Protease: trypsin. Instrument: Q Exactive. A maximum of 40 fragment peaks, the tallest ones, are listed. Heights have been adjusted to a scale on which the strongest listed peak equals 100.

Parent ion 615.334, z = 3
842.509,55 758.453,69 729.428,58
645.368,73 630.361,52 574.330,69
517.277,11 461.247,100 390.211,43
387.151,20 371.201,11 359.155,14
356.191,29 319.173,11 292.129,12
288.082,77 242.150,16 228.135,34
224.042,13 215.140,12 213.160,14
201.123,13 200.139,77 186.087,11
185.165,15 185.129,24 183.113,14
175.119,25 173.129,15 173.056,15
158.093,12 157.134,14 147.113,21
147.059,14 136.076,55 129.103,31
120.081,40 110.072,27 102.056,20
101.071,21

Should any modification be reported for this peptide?
No, none to report.

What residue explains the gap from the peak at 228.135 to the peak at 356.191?
With a residue mass of 128.059, glutamine (Q) matches the gap of 128.056.

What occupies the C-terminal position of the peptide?
The residue is arginine (R).

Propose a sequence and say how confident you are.
NIQLTSNDTVIAIAASGR
Chance of being right: 0.99
Runners-up: nothing close

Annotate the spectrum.
101.071 imm(Q) | 157.134 int(IA-CO) | 158.093 y1-NH3 | 173.129 int(TV-CO) | 175.119 y1 | 183.113 int(TV-H2O) | 185.129 int(IA) | 185.165 int(VI-CO) | 200.139 a2 | 201.123 int(TV) | 213.160 int(VI) | 215.140 int(LT) | 228.135 b2 | 242.150 int(IQ) | 319.173 y3 | 356.191 b3 | 390.211 y4 | 461.247 y5 | 574.330 y6 | 645.368 y7 | 758.453 y8